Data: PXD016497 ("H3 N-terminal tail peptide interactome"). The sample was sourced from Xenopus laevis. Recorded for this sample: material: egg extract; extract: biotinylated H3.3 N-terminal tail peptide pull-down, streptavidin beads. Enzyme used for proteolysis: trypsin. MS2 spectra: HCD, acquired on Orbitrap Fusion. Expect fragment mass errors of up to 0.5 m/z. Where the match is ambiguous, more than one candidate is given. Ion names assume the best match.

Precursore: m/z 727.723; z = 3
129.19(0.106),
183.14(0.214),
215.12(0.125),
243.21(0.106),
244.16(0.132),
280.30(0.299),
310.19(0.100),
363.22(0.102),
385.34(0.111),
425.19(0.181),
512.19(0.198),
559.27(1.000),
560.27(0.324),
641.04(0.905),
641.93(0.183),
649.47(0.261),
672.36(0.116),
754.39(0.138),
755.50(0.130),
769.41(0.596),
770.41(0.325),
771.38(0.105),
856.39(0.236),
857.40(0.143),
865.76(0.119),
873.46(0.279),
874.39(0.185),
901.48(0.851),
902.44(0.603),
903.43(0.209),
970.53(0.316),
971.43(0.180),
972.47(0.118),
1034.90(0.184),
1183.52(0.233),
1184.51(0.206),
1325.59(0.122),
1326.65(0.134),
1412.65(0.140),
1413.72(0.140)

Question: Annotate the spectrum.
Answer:
y3+	363.22
y5+	559.27
y5++	280.30
y6+	672.36
y7+	769.41
y7++	385.34
y8+	856.39
y11+	1183.52
y12++	641.04
y18++	1034.90
b6+	754.39
b7+	901.48
b11+	1325.59
b12+	1412.65
y2-H2O+	244.16
a2+	215.12
a7+	873.46
b2+ or b4++	243.21
y5+ isotope	560.27
y7+ isotope	770.41
y8+ isotope	857.40
b7+ isotope	902.44
y11+ isotope	1184.51
b12+ isotope	1413.72

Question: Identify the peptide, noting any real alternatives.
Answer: IEELRLFPPDDSPLPVTSR
Estimated probability: 0.99

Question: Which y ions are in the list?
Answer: y3, y5, y6, y7, y8, y11, y12 and y18.

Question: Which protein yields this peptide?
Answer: RRM domain-containing protein (XELAEV_18022953mg, A0A974HP86), residues 32 to 50 (shared; other genes: 2).